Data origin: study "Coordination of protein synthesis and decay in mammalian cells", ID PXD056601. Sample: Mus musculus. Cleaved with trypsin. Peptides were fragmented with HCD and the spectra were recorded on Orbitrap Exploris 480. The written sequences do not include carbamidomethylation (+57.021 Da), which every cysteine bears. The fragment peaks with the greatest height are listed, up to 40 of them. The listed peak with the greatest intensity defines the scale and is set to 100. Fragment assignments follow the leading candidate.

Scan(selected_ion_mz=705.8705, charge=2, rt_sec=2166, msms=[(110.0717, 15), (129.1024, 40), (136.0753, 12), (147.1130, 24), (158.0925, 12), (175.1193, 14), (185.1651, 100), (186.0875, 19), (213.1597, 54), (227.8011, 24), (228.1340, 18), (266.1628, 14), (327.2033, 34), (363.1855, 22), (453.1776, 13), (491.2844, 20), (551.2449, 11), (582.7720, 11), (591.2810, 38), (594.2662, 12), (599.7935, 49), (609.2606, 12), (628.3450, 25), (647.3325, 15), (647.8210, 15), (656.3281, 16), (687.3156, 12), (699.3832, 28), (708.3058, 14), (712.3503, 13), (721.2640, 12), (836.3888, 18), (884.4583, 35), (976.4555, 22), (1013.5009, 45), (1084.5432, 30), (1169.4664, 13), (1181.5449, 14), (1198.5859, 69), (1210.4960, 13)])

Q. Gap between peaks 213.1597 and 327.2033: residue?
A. Taking the difference yields 114.0436, in agreement with asparagine (N), residue mass 114.0429.

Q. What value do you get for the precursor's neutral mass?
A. 1409.726 Da, the result of (m/z minus 1.00728) times 2.

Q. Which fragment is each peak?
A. 147.1130 = y1 +K, 363.1855 = y3 +SE, 491.2844 = y4 +K, 628.3450 = y5 +H, 699.3832 = y6 +A, 884.4583 = y8 +NA, 1013.5009 = y9 +E, 1084.5432 = y10 +A, 1198.5859 = y11 +N, 599.7935 = y11(2+), 656.3281 = y12(2+) +I, 213.1597 = b2 +VI, 327.2033 = b3 +N, 712.3503 = b7, 129.1024 = y1-H2O, 1181.5449 = y11-NH3, 591.2810 = y11-NH3(2+), 647.3325 = y12-H2O(2+), 647.8210 = y12-NH3(2+), 185.1651 = a2, 158.0925 = internal-NA-CO, 186.0875 = internal-NA, 228.1340 = internal-IN, 266.1628 = internal-HK, 110.0717 = imm(H)

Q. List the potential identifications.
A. VINAENAAHKSEK (confident, 99%)

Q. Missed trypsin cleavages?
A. 1, on the C-terminal side of K10.

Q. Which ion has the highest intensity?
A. m/z 185.1651, ion a2, the first 2 residues (VI), charge 1+, minus CO.